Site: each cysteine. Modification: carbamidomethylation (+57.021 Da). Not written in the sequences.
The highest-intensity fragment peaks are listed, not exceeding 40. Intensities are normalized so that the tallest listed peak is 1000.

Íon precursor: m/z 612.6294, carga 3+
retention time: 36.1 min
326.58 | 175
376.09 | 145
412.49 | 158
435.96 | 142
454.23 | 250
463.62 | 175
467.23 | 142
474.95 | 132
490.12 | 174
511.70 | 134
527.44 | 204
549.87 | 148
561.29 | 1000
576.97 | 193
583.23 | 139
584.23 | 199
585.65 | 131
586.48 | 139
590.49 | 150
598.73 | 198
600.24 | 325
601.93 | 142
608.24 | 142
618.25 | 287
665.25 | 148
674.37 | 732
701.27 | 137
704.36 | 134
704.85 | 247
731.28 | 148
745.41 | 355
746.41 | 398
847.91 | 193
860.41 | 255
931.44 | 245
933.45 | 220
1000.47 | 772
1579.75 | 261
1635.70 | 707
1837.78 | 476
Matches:
#1 AAWRPYDACALIEDGK, probability 90%
Modified residues: only the fixed ones | Molecular formula: C81H122N22O25S | Calculated mass: 1834.8672 Da | Precursor mass error: -0.5 ppm | Backbone bonds with an ion: 5 of 15 | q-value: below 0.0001 | Source protein: S-formylglutathione hydrolase (CCNA_02600, A0A0H3CB24) | Location: 194-209 | Measured neutral mass: 1834.866 Da | Residues the ladder does not order: A1-D7, I12-K16
Ion assignments: 561.29 (y5) | 674.37 (y6) | 745.41 (y7) | 860.41 (b7) | 931.44 (b8)

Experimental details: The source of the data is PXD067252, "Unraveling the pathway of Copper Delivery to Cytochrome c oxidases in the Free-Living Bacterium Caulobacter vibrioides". Organism of origin: Caulobacter vibrioides NA1000. Sample conditions: strain: NA1000; material: whole cells. Proteins were digested with trypsin. What were the spectra measured on? timsTOF Pro.